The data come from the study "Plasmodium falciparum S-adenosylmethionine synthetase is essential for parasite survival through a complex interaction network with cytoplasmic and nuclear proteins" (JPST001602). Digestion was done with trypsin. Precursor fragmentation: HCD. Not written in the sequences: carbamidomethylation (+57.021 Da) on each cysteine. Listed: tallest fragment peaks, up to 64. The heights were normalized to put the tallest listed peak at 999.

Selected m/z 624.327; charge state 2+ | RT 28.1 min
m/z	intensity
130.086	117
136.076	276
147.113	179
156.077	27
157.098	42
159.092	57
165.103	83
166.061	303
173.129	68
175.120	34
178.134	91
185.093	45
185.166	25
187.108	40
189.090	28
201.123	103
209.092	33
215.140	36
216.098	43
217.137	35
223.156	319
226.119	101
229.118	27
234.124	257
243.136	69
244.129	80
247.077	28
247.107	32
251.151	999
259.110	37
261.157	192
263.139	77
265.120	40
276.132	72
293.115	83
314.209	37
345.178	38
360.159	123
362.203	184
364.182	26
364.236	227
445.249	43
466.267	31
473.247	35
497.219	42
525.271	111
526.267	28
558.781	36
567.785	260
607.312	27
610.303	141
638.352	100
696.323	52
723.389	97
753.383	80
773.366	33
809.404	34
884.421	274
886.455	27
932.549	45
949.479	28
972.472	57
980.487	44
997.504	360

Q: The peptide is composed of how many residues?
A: Residue count: 10.

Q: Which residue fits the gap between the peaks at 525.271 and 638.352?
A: A residue mass of 113.084, that of leucine or isoleucine (L/I), matches the observed gap of 113.081.

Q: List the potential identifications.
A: LHLMDIYTNK (prob. 0.99)

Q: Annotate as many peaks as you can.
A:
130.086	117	y1-NH3+
136.076	276	imm. Y
147.113	179	y1+
156.077	27	?
157.098	42	?
159.092	57	?
165.103	83	?
166.061	303	?
173.129	68	?
175.120	34	?
178.134	91	?
185.093	45	?
185.166	25	?
187.108	40	?
189.090	28	?
201.123	103	int(DI-CO)
209.092	33	?
215.140	36	?
216.098	43	int(TN)
217.137	35	?
223.156	319	a2+
226.119	101	?
229.118	27	int(DI)
234.124	257	?
243.136	69	?
244.129	80	y2-NH3+
247.077	28	int(MD)
247.107	32	int(YT-H2O)
251.151	999	b2+
259.110	37	?
261.157	192	y2+
263.139	77	?
265.120	40	int(YT)
276.132	72	?
293.115	83	?
314.209	37	?
345.178	38	y3-NH3+
360.159	123	int(LMD)
362.203	184	y3+
364.182	26	?
364.236	227	b3+
445.249	43	?
466.267	31	?
473.247	35	int(LMDI)
497.219	42	int(HLMD)
525.271	111	y4+
526.267	28	?
558.781	36	y9-H2O++
567.785	260	y9++
607.312	27	?
610.303	141	b5+
638.352	100	y5+
696.323	52	?
723.389	97	b6+
753.383	80	y6+
773.366	33	?
809.404	34	?
884.421	274	y7+
886.455	27	b7+
932.549	45	?
949.479	28	?
972.472	57	?
980.487	44	y8-NH3+
997.504	360	y8+